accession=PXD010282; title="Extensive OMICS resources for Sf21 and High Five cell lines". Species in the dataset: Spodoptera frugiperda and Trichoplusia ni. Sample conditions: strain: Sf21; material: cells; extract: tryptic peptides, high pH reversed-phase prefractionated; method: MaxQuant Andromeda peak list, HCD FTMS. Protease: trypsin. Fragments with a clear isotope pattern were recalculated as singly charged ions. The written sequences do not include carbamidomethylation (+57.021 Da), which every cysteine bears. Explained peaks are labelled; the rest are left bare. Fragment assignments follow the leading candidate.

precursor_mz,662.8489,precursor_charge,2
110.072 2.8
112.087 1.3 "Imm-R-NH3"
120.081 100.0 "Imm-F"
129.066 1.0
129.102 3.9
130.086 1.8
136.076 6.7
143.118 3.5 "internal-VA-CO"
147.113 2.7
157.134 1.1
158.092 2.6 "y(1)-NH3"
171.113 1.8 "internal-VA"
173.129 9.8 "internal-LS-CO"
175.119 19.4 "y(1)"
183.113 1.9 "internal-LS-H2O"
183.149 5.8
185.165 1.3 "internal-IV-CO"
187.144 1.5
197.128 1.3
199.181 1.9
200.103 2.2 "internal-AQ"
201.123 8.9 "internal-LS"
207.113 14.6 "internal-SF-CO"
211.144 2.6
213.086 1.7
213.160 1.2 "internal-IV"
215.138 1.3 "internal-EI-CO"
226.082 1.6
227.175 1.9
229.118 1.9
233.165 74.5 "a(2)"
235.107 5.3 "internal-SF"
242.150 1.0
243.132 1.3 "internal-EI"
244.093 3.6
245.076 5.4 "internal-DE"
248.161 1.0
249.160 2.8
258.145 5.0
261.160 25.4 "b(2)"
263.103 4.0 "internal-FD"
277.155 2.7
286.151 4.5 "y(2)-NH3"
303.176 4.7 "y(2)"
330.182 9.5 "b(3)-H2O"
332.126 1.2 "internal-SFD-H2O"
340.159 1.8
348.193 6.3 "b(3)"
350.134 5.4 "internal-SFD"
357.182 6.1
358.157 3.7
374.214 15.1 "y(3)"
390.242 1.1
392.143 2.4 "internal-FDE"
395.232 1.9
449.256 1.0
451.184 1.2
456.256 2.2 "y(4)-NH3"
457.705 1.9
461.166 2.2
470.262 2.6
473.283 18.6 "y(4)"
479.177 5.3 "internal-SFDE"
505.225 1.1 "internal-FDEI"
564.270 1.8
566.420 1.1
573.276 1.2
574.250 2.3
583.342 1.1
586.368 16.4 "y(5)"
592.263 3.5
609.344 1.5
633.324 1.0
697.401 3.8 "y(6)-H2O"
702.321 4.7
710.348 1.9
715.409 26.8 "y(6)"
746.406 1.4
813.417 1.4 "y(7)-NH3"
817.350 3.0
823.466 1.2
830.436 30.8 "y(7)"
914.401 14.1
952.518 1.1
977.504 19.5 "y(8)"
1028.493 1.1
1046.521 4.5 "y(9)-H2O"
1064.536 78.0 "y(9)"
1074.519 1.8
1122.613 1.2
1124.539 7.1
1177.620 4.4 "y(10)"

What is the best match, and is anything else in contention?
FLSFDEIVAQR (confidence 0.99)

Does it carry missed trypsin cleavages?
It has none.

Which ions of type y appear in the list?
y1, y2, y3, y4, y5, y6, y7, y8, y9 and y10.